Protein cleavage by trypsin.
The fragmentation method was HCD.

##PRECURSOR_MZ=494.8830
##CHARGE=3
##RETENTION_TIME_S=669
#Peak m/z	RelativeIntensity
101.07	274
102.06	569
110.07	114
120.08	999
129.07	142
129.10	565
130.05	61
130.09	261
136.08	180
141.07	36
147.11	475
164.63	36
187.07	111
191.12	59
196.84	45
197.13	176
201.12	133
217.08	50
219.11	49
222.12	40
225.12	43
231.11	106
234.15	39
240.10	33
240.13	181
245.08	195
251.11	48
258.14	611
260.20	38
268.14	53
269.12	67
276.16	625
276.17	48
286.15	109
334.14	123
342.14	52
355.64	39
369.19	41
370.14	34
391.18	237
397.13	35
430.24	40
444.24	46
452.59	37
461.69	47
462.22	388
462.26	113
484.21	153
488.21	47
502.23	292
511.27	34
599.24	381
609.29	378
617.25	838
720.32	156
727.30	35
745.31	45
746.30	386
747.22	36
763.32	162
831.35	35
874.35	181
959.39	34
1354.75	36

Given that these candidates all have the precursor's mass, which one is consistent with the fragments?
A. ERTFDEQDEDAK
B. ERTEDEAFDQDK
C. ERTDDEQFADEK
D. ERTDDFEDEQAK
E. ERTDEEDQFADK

It is C, ERTDDEQFADEK. Matched ions (b and y): 4 for A, 4 for B, 10 for C, 5 for D and 4 for E.

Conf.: 99%
What each peak is: 101.07 (Q immonium) | 102.06 (a1) | 120.08 (F immonium) | 129.10 (y1-H2O) | 130.09 (y1-NH3) | 147.11 (y1) | 187.07 (int(AD)) | 191.12 (int(FA-CO)) | 217.08 (int(TD)) | 219.11 (int(FA)) | 245.08 (int(DE)) | 258.14 (y2-H2O) | 268.14 (b2-H2O) | 269.12 (b2-NH3) | 276.16 (y2) | 286.15 (b2) | 334.14 (int(FAD)) | 369.19 (b3-H2O) | 391.18 (y3) | 462.22 (y4) | 484.21 (b4-H2O) | 488.21 (int(RTDD)) | 502.23 (b4) | 609.29 (y5) | 617.25 (b5) | 720.32 (y6-NH3) | 746.30 (b6) | 874.35 (b7)